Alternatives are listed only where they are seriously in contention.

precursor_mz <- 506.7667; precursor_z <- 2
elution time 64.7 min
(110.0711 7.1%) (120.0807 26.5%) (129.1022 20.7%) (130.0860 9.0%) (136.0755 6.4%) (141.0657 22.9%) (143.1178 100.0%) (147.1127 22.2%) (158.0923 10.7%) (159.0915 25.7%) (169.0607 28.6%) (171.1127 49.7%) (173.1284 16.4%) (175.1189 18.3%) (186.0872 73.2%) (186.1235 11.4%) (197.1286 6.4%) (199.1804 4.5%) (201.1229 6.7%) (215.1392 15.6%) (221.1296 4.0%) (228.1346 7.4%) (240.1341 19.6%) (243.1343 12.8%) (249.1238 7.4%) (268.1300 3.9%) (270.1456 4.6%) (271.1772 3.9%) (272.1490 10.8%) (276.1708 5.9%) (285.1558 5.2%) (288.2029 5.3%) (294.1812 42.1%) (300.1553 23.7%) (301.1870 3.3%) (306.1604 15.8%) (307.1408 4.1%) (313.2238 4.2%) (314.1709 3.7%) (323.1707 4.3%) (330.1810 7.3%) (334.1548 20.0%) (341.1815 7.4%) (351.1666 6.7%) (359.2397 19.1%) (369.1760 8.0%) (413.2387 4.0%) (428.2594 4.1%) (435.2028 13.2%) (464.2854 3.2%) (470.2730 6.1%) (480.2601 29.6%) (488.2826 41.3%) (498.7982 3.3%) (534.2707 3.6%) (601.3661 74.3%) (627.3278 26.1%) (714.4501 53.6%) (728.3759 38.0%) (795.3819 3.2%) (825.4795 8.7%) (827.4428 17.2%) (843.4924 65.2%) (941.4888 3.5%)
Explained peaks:
imm F	120.0807
y1-H2O	129.1022
y1-NH3	130.0860
y1	147.1127
a2	158.0923
imm W	159.0915
b2-NH3	169.0607
b2	186.0872
b3-NH3	268.1300
y2-H2O	276.1708
b3	285.1558
y2	294.1812
y4++	314.1709
b4-NH3	369.1760
internal TFW	435.2028
y3	480.2601
internal VTFW	534.2707
y4	627.3278
y5	728.3759
y6	827.4428
y7	941.4888
Best match: ANVTFWFK - high, 99%
Chemical formula: C51H69N11O11
Mass error: +1.0 ppm
Bond coverage: 7 of 7
Measured neutral mass: 1011.519 Da

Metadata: For digestion, trypsin was used. MS/MS on Orbitrap Exploris 480, fragmentation by HCD.